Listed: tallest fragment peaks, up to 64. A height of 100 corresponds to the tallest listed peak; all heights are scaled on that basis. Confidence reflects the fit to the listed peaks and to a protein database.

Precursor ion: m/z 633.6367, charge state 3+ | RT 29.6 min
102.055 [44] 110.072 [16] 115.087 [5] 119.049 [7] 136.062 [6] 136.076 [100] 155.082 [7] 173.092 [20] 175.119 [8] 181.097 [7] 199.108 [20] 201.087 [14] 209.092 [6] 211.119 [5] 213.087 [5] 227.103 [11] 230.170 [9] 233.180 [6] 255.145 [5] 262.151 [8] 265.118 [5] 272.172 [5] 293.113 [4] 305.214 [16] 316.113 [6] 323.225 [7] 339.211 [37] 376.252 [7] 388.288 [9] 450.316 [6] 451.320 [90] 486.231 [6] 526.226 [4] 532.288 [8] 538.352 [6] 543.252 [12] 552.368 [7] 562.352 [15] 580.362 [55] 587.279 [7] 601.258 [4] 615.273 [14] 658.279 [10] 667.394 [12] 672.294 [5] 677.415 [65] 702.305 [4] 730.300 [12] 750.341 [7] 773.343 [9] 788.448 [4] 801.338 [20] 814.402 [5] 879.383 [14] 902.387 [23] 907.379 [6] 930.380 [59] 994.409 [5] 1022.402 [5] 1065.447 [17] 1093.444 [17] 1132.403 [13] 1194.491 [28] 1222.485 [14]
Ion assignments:
* 451.320 = y1 +K(tmtpro)
* 580.362 = y2 +E
* 677.415 = y3 +P
* 339.211 = y3²⁺
* 201.087 = b2 +AE
* 316.113 = b3 +D
* 543.252 = b5 +AR
* 672.294 = b6 +E
* 801.338 = b7 +E
* 930.380 = b8 +E
* 1093.444 = b9 +Y
* 1222.485 = b10 +E
* 562.352 = y2-H2O
* 788.448 = y4-H2O
* 526.226 = b5-NH3
* 173.092 = a2
* 773.343 = a7
* 902.387 = a8
* 1065.447 = a9
* 1194.491 = a10
* 199.108 = int EP-CO
* 209.092 = int EP-H2O
* 227.103 = int EP
* 265.118 = int EY-CO
* 293.113 = int EY
* 486.231 = int AREE
* 102.055 = imm E
* 136.076 = imm Y
* 305.214 = tag ion
Proposed sequence: AEDAREEEYEPEK(tmtpro)
Reliability: 0.99
Not ruled out: none
Elemental formula: C74[13C]7H124N18[15N]2O32 | Precursor mass error: +0.9 ppm | Explained intensity: 73% | Cleavages seen: 10 of 12 | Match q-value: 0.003 | From protein: Microtubule-associated protein 1B (MAP1B, P46821) | Location: 1026-1038 | Neutral mass: 1897.888 Da | Stretches of unproven order: A1-E2, A4-R5

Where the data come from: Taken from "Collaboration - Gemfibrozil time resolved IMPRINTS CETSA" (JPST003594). The specimen is from Homo sapiens. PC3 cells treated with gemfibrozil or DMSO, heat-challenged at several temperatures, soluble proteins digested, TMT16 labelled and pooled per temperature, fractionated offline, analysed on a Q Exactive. Sample conditions: strain: PC3; fraction: 8. Enzymatic digestion was performed using trypsin. Spectra from Q Exactive, fragmentation method HCD.